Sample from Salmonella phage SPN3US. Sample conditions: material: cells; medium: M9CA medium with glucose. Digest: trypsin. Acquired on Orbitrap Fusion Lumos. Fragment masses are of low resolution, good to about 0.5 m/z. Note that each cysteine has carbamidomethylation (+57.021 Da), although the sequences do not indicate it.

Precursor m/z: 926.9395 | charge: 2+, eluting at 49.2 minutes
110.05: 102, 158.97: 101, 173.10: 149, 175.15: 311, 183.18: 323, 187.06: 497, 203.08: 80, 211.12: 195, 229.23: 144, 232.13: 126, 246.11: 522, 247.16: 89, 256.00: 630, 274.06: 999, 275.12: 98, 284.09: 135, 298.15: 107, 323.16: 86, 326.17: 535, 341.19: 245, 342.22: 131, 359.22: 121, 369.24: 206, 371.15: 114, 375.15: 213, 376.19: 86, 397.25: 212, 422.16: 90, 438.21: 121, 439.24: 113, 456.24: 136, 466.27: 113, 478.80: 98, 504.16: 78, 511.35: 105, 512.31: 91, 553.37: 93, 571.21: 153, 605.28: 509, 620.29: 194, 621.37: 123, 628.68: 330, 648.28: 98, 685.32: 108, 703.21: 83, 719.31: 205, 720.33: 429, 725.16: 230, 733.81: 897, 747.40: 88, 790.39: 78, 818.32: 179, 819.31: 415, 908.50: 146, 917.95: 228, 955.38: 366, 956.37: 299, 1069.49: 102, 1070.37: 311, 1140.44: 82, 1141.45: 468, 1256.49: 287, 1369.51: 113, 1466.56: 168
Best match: ADSLPLDANHVN(deam)TEEAR (prob. 0.98)
PTMs: deamidation on N12
Calculated monoisotopic mass: 1851.8599 Da
Mass error: +2.5 ppm
Bonds covered: 14 of 16
Measured neutral mass: 1851.864 Da
Explained peaks: 175.15 y1; 375.15 y3; 504.16 y4; 605.28 y5; 720.33 y6; 819.31 y7; 956.37 y8; 478.80 y8++; 1070.37 y9; 1141.45 y10; 571.21 y10++; 1256.49 y11; 628.68 y11++; 1369.51 y12; 685.32 y12++; 1466.56 y13; 733.81 y13++; 790.39 y14++; 187.06 b2; 274.06 b3; 703.21 y6-NH3; 256.00 b3-H2O; 369.24 b4-H2O; 466.27 b5-H2O; 158.97 a2; 359.22 a4; 456.24 a5; 246.11 y2 or a3; 917.95 precursor-H2O++; 110.05 immonium H